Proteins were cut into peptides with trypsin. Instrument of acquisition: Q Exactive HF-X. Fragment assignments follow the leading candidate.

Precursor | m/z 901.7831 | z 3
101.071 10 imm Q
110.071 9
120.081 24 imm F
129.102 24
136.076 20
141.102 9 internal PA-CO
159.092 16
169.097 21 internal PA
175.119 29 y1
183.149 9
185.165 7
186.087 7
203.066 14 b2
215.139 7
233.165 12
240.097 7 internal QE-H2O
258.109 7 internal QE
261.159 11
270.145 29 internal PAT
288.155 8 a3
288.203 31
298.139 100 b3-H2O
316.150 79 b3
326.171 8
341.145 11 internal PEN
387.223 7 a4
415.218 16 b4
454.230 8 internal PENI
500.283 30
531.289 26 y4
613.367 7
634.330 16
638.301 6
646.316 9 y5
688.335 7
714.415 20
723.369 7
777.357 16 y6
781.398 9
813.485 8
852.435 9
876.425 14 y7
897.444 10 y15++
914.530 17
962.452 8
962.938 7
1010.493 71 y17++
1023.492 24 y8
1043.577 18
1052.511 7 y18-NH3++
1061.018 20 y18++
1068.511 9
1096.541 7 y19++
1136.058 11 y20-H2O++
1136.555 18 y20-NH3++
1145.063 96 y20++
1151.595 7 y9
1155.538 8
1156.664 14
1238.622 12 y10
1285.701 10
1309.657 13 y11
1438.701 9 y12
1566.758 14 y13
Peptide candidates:
- DSLVPATPENIQEASKFVMDIQDR (prob. 99%)
Formula: C116H187N31O41S; Theoretical neutral mass: 2702.3221 Da; Mass error: +2.0 ppm; Backbone bonds with an ion: 18 of 23; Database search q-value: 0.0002; Neutral mass: 2702.327 Da; Order not fixed by the main ion series: D1-S2, P8-E9, N10-I11, I21-D23